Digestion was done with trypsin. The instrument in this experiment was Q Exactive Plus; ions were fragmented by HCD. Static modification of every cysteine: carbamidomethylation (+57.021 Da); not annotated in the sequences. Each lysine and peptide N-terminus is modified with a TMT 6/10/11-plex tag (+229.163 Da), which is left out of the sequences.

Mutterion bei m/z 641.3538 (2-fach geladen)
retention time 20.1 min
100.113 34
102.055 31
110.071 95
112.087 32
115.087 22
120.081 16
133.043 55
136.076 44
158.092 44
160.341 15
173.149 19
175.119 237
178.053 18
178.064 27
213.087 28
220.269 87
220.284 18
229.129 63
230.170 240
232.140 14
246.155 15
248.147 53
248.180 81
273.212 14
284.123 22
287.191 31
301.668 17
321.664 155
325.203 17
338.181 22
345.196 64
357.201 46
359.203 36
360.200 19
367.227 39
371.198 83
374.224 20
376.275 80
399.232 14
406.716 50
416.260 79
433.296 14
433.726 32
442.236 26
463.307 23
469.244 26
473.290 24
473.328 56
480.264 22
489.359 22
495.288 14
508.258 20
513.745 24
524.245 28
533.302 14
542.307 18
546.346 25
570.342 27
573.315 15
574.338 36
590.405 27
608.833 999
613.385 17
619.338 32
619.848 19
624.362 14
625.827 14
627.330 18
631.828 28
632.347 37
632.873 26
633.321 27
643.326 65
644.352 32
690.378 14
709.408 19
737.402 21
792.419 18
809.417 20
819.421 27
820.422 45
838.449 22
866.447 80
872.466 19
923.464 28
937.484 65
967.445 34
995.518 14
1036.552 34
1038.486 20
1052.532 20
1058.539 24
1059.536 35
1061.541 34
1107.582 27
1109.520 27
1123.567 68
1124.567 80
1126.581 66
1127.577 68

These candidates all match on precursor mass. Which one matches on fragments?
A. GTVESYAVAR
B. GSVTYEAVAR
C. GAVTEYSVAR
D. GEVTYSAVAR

Choose B, GSVTYEAVAR. b and y ion matches: 9 for A, 14 for B, 7 for C and 9 for D.

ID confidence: 99%
What each peak is: intact tag = 230.17 | y1 = 175.12 | b6 = 866.45 | y4 = 416.26 | b7 = 937.48 | y2-NH3 = 229.13 | y1-NH3 = 158.09 | Imm-Y = 136.08 | precursor-H2O++ = 632.35 | b4 = 574.34 | b8 = 1036.55 | Imm-R-NH3 = 112.09 | Imm-E = 102.06 | b1 = 287.19 | b9 = 1107.58 | a4 = 546.35 | b3 = 473.29 | a6 = 838.45 | b5 = 737.40 | y7 = 809.42 | b2 = 374.22 | a5 = 709.41 | y2 = 246.16 | y9 = 995.52 | y4-NH3 = 399.23